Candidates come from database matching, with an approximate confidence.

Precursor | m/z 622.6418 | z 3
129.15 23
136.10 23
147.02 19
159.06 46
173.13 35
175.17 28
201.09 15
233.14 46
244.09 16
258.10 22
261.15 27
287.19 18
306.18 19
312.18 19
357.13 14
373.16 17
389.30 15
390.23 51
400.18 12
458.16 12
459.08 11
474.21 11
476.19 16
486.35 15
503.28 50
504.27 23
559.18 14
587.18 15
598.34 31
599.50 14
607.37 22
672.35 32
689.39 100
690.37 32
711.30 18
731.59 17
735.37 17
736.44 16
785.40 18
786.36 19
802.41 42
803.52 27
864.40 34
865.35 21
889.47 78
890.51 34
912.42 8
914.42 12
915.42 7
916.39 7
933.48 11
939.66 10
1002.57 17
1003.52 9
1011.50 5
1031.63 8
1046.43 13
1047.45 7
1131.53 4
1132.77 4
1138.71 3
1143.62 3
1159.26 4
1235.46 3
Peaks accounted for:
147.02,y1 +K
390.23,y3 +NE
503.28,y4 +I
689.39,y5 +W
802.41,y6 +L
889.47,y7 +S
1002.57,y8 +L
1131.53,y9 +E
261.15,b2 +FL
389.30,b3 +Q
607.37,b5 +DC
735.37,b6 +Q
864.40,b7 +E
129.15,y1-H2O
258.10,y2-H2O
373.16,y3-NH3
672.35,y5-NH3
785.40,y6-NH3
1046.43,b9-H2O
233.14,a2
486.35,y4-NH3 or b4-H2O
159.06,immonium W
690.37,y5 isotope
865.35,b7 isotope
890.51,y7 isotope
1003.52,y8 isotope
Peptide matches:
#1 FLQDCQELSLWINEK (0.99)
Formula: C84H128N20O26S
From protein: Spectrin beta chain, non-erythrocytic 1 (Sptbn1, Q62261)
Order not shown by the fragments: F1-L2, D4-C5, N13-E14

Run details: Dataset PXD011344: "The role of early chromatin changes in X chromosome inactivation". This sample is of Mus musculus origin. Conditions of this sample: strain: TX1072 female embryonic stem cell line or derived clone; material: embryonic stem cell nuclear extract; extract: anti-FLAG immunoprecipitation, on-bead digest. Cleavage enzyme: trypsin. Instrument: Orbitrap Fusion (fragmentation by HCD). Fragments were measured at unit resolution, so match them within 0.5 m/z.